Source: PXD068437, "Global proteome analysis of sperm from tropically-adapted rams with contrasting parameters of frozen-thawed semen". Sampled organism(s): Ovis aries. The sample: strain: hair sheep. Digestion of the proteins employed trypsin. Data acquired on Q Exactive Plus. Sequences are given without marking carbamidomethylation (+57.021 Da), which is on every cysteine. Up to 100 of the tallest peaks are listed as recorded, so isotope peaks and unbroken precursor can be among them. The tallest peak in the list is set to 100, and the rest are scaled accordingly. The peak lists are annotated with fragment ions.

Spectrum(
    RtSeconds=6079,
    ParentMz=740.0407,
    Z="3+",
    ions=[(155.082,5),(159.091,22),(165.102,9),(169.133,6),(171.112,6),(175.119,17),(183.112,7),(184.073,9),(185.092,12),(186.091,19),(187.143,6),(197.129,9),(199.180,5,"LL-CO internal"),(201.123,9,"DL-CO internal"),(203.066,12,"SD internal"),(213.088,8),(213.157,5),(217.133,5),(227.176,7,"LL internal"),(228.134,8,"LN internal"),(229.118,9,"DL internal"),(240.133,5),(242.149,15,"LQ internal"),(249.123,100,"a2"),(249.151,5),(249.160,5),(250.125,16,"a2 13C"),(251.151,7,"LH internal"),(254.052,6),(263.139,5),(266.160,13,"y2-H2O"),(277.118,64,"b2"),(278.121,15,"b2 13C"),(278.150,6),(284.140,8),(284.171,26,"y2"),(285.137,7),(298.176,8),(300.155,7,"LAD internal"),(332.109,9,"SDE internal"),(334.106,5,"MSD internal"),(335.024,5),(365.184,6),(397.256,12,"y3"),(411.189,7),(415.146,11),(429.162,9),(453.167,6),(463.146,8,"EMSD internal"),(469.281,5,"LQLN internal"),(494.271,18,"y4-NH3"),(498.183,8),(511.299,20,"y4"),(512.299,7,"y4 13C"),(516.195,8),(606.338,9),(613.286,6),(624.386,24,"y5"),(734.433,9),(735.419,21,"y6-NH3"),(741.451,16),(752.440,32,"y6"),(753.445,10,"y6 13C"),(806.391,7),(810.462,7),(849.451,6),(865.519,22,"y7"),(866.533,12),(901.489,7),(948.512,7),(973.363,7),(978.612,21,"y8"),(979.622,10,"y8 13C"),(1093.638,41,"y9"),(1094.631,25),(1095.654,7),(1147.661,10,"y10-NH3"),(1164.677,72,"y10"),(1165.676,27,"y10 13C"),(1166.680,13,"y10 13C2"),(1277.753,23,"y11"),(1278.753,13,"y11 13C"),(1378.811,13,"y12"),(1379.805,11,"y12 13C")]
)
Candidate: FEMSDETTLADLLQLNLHK
ID confidence: 99%
Formula: C97H156N24O33S
Theoretical neutral mass: 2217.0987 Da
Mass error: +0.7 ppm
Explained intensity: 66%
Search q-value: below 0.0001
Neutral mass: 2217.100 Da